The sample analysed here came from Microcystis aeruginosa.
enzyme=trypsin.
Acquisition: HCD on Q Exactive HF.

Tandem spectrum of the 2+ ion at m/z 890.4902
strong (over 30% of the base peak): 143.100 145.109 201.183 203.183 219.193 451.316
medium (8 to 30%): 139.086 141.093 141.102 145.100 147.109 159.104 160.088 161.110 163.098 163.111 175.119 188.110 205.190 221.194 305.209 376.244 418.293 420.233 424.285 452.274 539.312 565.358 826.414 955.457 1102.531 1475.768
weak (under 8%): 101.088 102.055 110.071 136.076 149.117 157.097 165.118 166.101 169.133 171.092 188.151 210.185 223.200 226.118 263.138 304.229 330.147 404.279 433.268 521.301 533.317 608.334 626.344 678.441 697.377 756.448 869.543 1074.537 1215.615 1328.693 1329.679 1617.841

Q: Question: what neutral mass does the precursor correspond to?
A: The value is 1778.966 Da, the product of (m/z − 1.00728) and 2.

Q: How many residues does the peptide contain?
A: A total of 10 residues.

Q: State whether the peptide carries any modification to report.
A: Affirmative: an iTRAQ 8-plex tag on the N-terminus and an iTRAQ 8-plex tag on K10.

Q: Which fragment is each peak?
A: 451.316 is y1, 565.358 is y2, 678.441 is y3, 1328.693 is y9, 452.274 is b1, 539.312 is b2, 626.344 is b3, 697.377 is b4, 826.414 is b5, 955.457 is b6, 1102.531 is b7, 1215.615 is b8, 521.301 is b2-H2O, 608.334 is b3-H2O, 424.285 is a1, 1074.537 is a7, 102.055 is imm E, 305.209 is whole tag

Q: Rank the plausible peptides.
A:
* (+304.21)-FSSAEEFINK(+304.21)	very high

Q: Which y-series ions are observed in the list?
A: y1, y2, y3 and y9.

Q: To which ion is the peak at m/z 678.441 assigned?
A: Peak m/z 678.441 -> y3: the last 3 residues (INK), charge 1+.

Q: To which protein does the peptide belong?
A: Heat shock protein 90 (htpG, B0JQV2), residues 98 to 107.

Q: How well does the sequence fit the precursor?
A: Calculation gives m/z 890.4905, hence an error of -0.3 ppm.